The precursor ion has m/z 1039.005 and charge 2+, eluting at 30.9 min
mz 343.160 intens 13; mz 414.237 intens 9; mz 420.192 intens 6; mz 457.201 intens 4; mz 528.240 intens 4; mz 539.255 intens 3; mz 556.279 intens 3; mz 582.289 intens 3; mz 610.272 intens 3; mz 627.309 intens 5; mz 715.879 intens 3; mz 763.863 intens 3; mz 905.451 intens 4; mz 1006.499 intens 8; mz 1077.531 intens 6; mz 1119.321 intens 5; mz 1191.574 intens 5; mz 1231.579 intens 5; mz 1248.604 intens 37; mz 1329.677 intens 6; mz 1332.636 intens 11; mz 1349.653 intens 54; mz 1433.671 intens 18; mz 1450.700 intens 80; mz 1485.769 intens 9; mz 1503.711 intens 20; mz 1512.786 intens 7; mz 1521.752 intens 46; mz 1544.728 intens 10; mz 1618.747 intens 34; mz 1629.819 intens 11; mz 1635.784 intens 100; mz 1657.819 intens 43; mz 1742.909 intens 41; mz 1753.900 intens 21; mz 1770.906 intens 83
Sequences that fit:
#1 VADGVNATTGNATRDTLLC(pam)N - 0.75
Measured neutral mass: 2075.995 Da
Annotation: [(343.16, "b4"), (420.19, "y3"), (539.26, "b6-NH3"), (556.28, "b6"), (627.31, "b7"), (763.86, "b16-H2O(2+)"), (905.45, "y7"), (1006.50, "y8"), (1077.53, "y9"), (1191.57, "y10"), (1231.58, "y11-NH3"), (1248.60, "y11"), (1332.64, "y12-NH3"), (1349.65, "y12"), (1433.67, "y13-NH3"), (1450.70, "y13"), (1503.71, "y14-H2O"), (1521.75, "y14"), (1544.73, "b16"), (1618.75, "y15-NH3"), (1629.82, "a17"), (1635.78, "y15"), (1657.82, "b17"), (1742.91, "a18"), (1753.90, "b18-NH3"), (1770.91, "b18")]

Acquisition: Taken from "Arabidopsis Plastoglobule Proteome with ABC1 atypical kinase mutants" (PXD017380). Species sampled: Arabidopsis thaliana. Thylakoids pelleted from leaf homogenate; plastoglobules released by sonication and floated on sucrose, lyophilized; SDS-PAGE, lanes cut into 7 or 9 slices, in-gel trypsin digestion; label-free nano-LC-MS/MS on Q Exactive. Experimental condition: strain: Col-0; time: 2.5 weeks growth; medium: soil, 16 hour photoperiod. Digestion protease: trypsin. The spectra were recorded on Q Exactive.